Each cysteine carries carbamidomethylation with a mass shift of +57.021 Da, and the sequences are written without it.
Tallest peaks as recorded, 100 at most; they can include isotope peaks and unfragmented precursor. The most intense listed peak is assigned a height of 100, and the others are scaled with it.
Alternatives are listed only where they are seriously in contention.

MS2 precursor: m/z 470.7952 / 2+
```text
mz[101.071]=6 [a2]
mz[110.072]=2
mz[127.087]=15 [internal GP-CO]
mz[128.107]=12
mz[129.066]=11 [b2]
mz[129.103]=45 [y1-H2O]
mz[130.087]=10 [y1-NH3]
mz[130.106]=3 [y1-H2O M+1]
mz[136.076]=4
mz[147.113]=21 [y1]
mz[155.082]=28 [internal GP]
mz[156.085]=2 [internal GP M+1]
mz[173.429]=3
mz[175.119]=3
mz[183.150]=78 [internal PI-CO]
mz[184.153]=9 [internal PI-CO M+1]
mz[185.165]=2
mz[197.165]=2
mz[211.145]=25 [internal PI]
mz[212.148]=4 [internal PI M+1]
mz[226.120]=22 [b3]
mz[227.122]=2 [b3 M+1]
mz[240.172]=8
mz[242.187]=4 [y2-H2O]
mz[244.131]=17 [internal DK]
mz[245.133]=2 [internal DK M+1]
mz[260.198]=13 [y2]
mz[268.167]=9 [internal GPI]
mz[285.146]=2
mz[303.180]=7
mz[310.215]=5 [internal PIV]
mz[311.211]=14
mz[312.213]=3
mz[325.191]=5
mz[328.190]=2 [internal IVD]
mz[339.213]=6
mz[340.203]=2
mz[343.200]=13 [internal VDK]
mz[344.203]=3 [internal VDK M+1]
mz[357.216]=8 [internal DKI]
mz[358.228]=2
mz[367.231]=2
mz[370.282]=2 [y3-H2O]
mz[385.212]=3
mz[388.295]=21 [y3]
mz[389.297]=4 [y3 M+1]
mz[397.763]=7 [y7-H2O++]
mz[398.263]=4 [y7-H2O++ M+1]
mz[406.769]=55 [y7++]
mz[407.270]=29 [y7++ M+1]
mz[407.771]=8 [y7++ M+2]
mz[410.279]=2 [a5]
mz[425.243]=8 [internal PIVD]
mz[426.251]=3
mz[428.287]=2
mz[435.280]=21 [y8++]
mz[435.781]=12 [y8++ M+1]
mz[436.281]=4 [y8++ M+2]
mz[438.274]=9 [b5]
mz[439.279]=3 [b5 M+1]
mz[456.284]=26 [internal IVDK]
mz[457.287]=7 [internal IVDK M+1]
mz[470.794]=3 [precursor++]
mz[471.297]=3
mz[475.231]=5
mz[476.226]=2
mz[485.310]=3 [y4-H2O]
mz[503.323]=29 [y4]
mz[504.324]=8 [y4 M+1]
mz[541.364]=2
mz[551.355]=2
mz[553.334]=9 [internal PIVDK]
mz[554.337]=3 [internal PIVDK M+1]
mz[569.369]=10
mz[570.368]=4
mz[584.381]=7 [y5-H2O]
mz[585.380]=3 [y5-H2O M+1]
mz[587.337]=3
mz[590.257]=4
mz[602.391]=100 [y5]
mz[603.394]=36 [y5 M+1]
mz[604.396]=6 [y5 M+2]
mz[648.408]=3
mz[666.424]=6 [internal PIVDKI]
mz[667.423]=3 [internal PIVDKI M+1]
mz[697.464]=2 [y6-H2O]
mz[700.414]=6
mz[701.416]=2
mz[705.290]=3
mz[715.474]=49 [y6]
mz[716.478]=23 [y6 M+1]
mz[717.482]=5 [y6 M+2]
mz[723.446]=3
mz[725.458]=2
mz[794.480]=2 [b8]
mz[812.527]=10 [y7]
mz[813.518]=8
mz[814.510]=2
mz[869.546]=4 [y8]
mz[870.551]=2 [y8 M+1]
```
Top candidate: AGPIVDKIK
Estimated confidence: 0.99
Formula: C43H77N11O12; Calculated mass: 939.5753 Da; Error: +0.6 ppm; Explained intensity: 86%; Backbone bonds with an ion: 8 of 8; Taxon: Fusobacterium nucleatum; Measured neutral mass: 939.576 Da; Residues the ladder does not order: none

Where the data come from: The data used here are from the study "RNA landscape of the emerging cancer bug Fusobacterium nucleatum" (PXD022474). Source organism: Fusobacterium nucleatum subsp. nucleatum ATCC 23726. Sample details: strain: ATCC 23726. Digest: trypsin. Instrument used: Orbitrap Fusion. Fragmentation used: HCD.